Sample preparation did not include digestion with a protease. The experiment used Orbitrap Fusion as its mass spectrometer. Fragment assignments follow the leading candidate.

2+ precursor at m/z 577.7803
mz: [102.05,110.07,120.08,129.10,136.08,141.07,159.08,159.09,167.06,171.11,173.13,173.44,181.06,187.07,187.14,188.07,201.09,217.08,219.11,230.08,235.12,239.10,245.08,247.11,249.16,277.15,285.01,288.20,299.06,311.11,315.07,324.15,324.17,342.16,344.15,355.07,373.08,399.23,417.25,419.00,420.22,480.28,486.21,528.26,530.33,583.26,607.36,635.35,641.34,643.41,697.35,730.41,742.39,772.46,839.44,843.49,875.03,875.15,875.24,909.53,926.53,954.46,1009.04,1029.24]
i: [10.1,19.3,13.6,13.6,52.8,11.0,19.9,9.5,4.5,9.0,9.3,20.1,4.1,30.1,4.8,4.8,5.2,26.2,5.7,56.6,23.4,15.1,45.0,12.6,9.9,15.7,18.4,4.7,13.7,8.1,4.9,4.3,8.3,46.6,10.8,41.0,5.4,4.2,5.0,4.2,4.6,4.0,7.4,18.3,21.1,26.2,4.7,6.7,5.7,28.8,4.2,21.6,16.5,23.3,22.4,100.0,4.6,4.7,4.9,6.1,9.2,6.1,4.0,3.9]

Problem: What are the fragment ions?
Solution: y2 +HW at 342.16, y4 +SV at 528.26, y5 +I at 641.34, y6 +T at 742.39, y7 +P at 839.44, y7^2 at 420.22, b2 +GE at 187.07, y2-18 at 324.15, a2 at 159.08, Imm-E at 102.05, Imm-H at 110.07, Imm-W at 159.09

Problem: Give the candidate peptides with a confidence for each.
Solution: GEEPTISVHW 0.99

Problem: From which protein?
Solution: Alpha-protein kinase 2 (ALPK2, Q86TB3), residues 1316 to 1325.

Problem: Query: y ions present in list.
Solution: y2, y4, y5, y6 and y7.

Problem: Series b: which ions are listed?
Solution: b2.